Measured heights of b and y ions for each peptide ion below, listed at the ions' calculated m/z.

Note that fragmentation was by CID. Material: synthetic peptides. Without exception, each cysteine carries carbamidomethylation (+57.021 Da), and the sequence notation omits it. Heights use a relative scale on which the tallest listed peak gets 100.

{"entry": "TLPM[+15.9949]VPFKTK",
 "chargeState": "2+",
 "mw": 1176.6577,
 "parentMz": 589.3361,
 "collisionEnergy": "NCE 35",
 "mass_to_charge": [215.139,248.160,312.192,376.255,433.744,459.227,465.760,482.270,516.283,523.324,538.812,558.296,620.377,655.348,719.445,802.417,866.480,930.512,963.533,1031.559],
 "RelativeIntensity": [1,1,1,1,1,1,1,100,1,1,1,2,4,1,2,1,1,1,11,1],
 "assignment": ["b2","y2","b3","y3","y7++","b4","b8++","y8++","b9++","y4","y9++","b5","y5","b6","y6","b7","y7","b8","y8","b9"]}

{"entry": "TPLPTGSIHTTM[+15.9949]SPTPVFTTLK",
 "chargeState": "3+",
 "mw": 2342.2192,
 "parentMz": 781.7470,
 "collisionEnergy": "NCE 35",
 "mass_to_charge": [260.197,305.184,312.192,354.718,361.245,403.245,409.245,452.748,453.768,462.292,502.295,503.272,510.292,545.811,553.796,567.314,609.361,619.328,627.313,654.346,669.852,670.829,708.429,719.356,720.376,767.430,769.880,805.482,818.406,845.448,888.964,904.489,906.529,917.474,941.474,967.998,991.998,1003.582,1005.536,1016.525,1090.614,1099.064,1106.584,1121.593,1237.650,1253.620,1338.697,1340.651,1437.704,1439.745,1538.752,1576.804,1689.888,1934.989],
 "RelativeIntensity": [1,1,9,1,1,1,1,1,1,1,1,1,1,1,2,1,2,1,1,1,1,4,1,1,2,2,10,5,1,1,1,3,2,5,1,6,1,8,2,100,6,1,1,1,2,1,1,1,1,1,1,1,1,1],
 "assignment": ["y2","y5++","b3","y6++","y3","y7++","b4","b9++","y8++","y4","y9++","b10++","b5","y10++","b11++","b6","y5","y11++","b12++","b7","y12++","b13++","y6","b14++","y13++","b8","b15++","y7","b16++","y15++","y16++","b9","y8","y17++","b18++","y18++","b19++","y9","b10","y19++","y10","b21++","b11","y21++","y11","b12","y12","b13","b14","y13","b15","y14","y15","y18"]}

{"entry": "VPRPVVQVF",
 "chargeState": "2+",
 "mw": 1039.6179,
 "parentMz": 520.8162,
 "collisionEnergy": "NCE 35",
 "mass_to_charge": [166.086,197.128,265.155,275.179,324.713,353.230,388.742,393.213,422.756,438.277,450.282,471.282,492.282,549.351,591.350,648.419,688.403,776.478,844.504,875.546,941.557],
 "RelativeIntensity": [8,1,26,1,1,4,58,5,1,100,1,5,2,6,1,17,4,67,1,12,1],
 "assignment": ["y1","b2","y2","b5++","b6++","b3","b7++","y3","y7++","b8++","b4","y8++","y4","b5","y5","b6","y6","b7","y7","b8","y8"]}

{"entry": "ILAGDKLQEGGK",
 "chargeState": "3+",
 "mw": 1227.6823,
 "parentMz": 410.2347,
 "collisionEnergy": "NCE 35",
 "mass_to_charge": [131.081,147.113,204.134,227.175,259.632,261.156,298.213,316.174,355.234,356.224,380.222,390.198,420.253,437.735,466.246,484.774,501.764,513.285,518.257,558.306,598.356,631.341,711.440,759.436,839.499,874.463],
 "RelativeIntensity": [1,1,1,11,1,1,1,1,1,1,1,1,1,1,4,1,100,1,1,8,1,1,1,1,1,1],
 "assignment": ["y3++","y1","y2","b2","y5++","y3","b3","y6++","b4","b7++","y7++","y4","b8++","y8++","y9++","b9++","y10++","b10++","y5","y11++","b6","y6","b7","y7","b8","y8"]}

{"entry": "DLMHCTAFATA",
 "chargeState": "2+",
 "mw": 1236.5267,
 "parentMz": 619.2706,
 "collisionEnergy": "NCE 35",
 "mass_to_charge": [191.103,229.118,262.140,329.128,360.159,379.652,409.208,415.170,480.245,488.704,497.218,505.215,524.223,574.747,581.293,657.248,741.324,758.296,829.333,878.383,976.402,1009.423,1047.439,1148.486],
 "RelativeIntensity": [7,1,6,1,1,1,4,1,2,4,2,3,20,100,2,1,1,3,14,1,26,1,34,1],
 "assignment": ["y2","b2","y3","b5++","b3","b6++","y4","b7++","y5","b8++","b4","y9++","b9++","b10++","y6","b5","y7","b6","b7","y8","b8","y9","b9","b10"]}

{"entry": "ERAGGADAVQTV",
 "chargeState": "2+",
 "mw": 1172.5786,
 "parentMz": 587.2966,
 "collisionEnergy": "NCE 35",
 "mass_to_charge": [219.134,286.151,329.151,347.193,357.188,364.670,414.204,414.210,446.261,471.231,478.233,517.298,528.757,542.268,632.325,657.295,703.362,728.332,760.384,817.405,827.401,888.442,955.459,1056.507],
 "RelativeIntensity": [26,5,20,21,2,1,11,11,5,3,17,3,100,5,1,9,1,13,1,2,58,4,61,1],
 "assignment": ["y2","b2","b7++","y3","b3","b8++","b9++","b4","y4","b5","b10++","y5","b11++","b6","y6","b7","y7","b8","y8","y9","b9","y10","b10","b11"]}

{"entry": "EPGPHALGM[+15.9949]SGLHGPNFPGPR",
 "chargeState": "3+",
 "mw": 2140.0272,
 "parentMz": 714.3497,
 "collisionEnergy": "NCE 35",
 "mass_to_charge": [213.627,227.103,272.172,284.124,287.161,295.140,329.193,344.182,351.682,380.193,381.177,392.709,421.219,426.246,489.749,497.227,518.236,525.737,546.291,573.314,574.802,582.279,589.273,618.318,650.809,679.320,687.357,691.835,702.357,720.346,759.378,776.888,784.410,812.407,841.432,858.402,906.414,906.928,929.462,935.439,957.973,978.490,983.965,993.446,1006.500,1050.467,1091.574,1148.596,1163.551,1235.628,1300.610,1552.769],
 "RelativeIntensity": [1,1,1,1,1,1,1,1,1,1,1,1,1,2,12,1,1,1,1,1,1,1,1,2,2,1,100,1,18,3,1,7,6,5,15,1,1,1,1,1,1,4,1,1,1,1,1,1,1,1,1,1],
 "assignment": ["y4++","b2","y2","b3","y5++","b6++","y3","y6++","b7++","b8++","b4","y7++","y8++","y4","y9++","b10++","b5","b11++","y10++","y5","y11++","b12++","b6","y12++","b13++","b14++","y6","y13++","b7","y14++","b8","y15++","y7","y16++","y8","b17++","b9","b18++","y18++","b19++","y19++","y9","b20++","b10","y20++","b11","y10","y11","b12","y12","b13","y15"]}

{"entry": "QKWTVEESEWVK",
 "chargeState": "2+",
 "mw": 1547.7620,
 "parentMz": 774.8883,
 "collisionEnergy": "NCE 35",
 "mass_to_charge": [246.181,257.161,389.193,432.261,443.240,451.224,494.740,503.248,544.288,559.262,561.303,643.356,646.812,648.335,652.301,701.836,710.859,772.399,777.378,901.441,906.420,988.473,1005.489,1106.536,1117.516,1292.616,1303.595,1402.664,1420.711],
 "RelativeIntensity": [3,3,1,15,16,1,1,1,4,1,7,11,10,28,3,12,18,1,7,5,89,2,40,60,7,100,3,9,1],
 "assignment": ["y2","b2","y6++","y3","b3","b7++","b8++","y8++","b4","b9++","y4","b5","y10++","y5","b10++","b11++","y11++","b6","y6","b7","y7","b8","y8","y9","b9","y10","b10","b11","y11"]}

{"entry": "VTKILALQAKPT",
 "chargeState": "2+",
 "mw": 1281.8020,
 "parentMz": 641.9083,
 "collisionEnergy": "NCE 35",
 "mass_to_charge": [201.123,217.118,313.715,329.200,329.218,345.213,364.719,370.257,416.250,434.287,442.302,469.805,533.853,541.850,544.309,555.386,592.374,626.424,657.393,728.430,739.508,841.514,867.566,938.603,954.598,1066.698,1082.693],
 "RelativeIntensity": [1,32,1,3,3,5,1,1,6,1,12,1,4,21,8,12,4,11,8,17,16,21,15,24,18,100,1],
 "assignment": ["b2","y2","b6++","y6++","b3","y3","y7++","b7++","y4","b8++","b4","b9++","b10++","y10++","y5","b5","y11++","b6","y6","y7","b7","y8","b8","b9","y9","b10","y10"]}

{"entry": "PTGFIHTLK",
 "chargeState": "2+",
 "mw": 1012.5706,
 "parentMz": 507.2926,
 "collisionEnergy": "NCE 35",
 "mass_to_charge": [147.113,199.108,256.129,260.197,306.197,327.174,361.245,377.698,379.732,403.198,408.242,434.240,458.766,498.303,516.282,611.388,653.341,754.388,758.456,815.477,867.472,916.525],
 "RelativeIntensity": [1,4,1,1,1,1,4,1,2,3,2,1,5,100,2,4,4,1,2,25,5,7],
 "assignment": ["y1","b2","b3","y2","y5++","b6++","y3","b7++","y6++","b4","y7++","b8++","y8++","y4","b5","y5","b6","b7","y6","y7","b8","y8"]}

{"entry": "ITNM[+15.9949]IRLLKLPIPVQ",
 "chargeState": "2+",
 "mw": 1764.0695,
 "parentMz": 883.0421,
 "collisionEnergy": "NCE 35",
 "mass_to_charge": [329.182,343.198,454.302,456.282,476.217,486.289,510.844,550.336,553.334,589.301,606.878,645.437,655.405,666.419,711.947,745.403,760.473,775.976,794.513,810.008,826.500,858.487,907.598,971.571,1020.682,1099.666,1176.783,1212.750,1289.867,1309.802,1422.886,1436.902,1519.939,1619.008],
 "RelativeIntensity": [1,62,1,2,2,1,1,2,34,3,7,3,5,30,19,6,10,5,17,57,6,7,12,40,2,35,6,82,2,2,100,1,1,3],
 "assignment": ["b3","y3","y8++","y4","b4","b8++","y9++","b9++","y5","b5","b10++","y11++","b11++","y6","b12++","b6","b13++","y13++","y7","b14++","y14++","b7","y8","b8","y9","b9","y10","b10","y11","b11","b12","y12","b13","b14"]}